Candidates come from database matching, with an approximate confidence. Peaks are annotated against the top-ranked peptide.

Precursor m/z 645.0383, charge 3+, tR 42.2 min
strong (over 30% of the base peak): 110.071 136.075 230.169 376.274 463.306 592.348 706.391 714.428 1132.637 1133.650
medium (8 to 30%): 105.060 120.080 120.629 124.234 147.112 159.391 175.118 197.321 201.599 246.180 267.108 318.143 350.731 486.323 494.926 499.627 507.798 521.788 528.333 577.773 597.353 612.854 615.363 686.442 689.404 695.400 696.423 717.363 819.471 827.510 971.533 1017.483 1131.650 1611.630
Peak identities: 230.169 whole tag, 376.274 y1, 463.306 y2, 486.323 internal GAK(tmt), 592.348 y3, 597.353 b4-H2O, 615.363 b4, 696.423 b5-H2O, 706.391 y4, 714.428 b5, 819.471 y5, 827.510 b6
Candidates:
1. EGAK(tmt)VIATDINESK(tmt) (0.99)
Modifications: a TMT 6/10/11-plex tag on K4 and a TMT 6/10/11-plex tag on K14 | Matched intensity: 43% | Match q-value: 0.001 | Source protein: Dehydrogenase/reductase SDR family member 6 (BDH2, A0ABI8A0G2) | Species: Felis catus | Precursor neutral mass: 1932.093 Da | Residues the ladder does not order: E1-K4, A7-D9

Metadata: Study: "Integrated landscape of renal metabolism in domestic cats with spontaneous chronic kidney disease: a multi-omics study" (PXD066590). Sample source (organism): Felis catus. Recorded for this sample: material: kidney cortex. The peptides come from proteins digested with trypsin. Source instrument: Orbitrap Fusion Lumos.